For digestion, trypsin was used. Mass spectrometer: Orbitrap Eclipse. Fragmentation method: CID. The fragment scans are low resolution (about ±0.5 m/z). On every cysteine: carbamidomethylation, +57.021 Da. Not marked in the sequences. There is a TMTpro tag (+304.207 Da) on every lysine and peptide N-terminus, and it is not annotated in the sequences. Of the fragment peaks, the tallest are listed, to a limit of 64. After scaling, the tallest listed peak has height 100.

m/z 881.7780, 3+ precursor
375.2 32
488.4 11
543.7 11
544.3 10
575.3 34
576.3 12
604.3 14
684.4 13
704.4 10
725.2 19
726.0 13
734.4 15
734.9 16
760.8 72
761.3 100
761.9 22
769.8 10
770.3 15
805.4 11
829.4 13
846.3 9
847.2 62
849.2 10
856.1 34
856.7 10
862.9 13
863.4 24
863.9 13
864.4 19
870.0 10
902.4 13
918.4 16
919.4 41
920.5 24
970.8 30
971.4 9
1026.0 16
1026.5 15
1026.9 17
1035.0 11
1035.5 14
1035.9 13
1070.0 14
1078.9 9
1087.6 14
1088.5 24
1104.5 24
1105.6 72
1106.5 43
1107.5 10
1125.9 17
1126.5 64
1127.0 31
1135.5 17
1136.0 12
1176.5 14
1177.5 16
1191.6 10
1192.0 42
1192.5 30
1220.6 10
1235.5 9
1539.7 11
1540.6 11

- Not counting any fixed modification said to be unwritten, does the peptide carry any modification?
  No, nothing to report.

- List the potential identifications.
  - EELNGASVDFTAWNTESILSR | 0.99

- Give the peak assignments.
  375.2 (y_3+) | 488.4 (y_4+) | 575.3 (y_5+) | 704.4 (y_6+) | 805.4 (y_7+) | 919.4 (y_8+) | 1105.6 (y_9+) | 1176.5 (y_10+) | 1539.7 (y_13+) | 1104.5 (b_8+) | 734.9 (b_11++) | 769.8 (b_12++) | 862.9 (b_13++) | 970.8 (b_15++) | 1035.0 (b_16++) | 1078.9 (b_17++) | 1135.5 (b_18++) | 1192.0 (b_19++) | 1235.5 (b_20++) | 902.4 (y_8-NH3+) | 1088.5 (y_9-NH3+) | 829.4 (b_5-H2O+) | 760.8 (b_12-H2O++) | 1026.0 (b_16-H2O++) | 918.4 (b_6+ or y_17-H2O++) | 1087.6 (b_8-NH3+ or y_9-H2O+) | 576.3 (y_5+ 13C) | 920.5 (y_8+ 13C) | 1106.5 (y_9+ 13C) | 1540.6 (y_13+ 13C)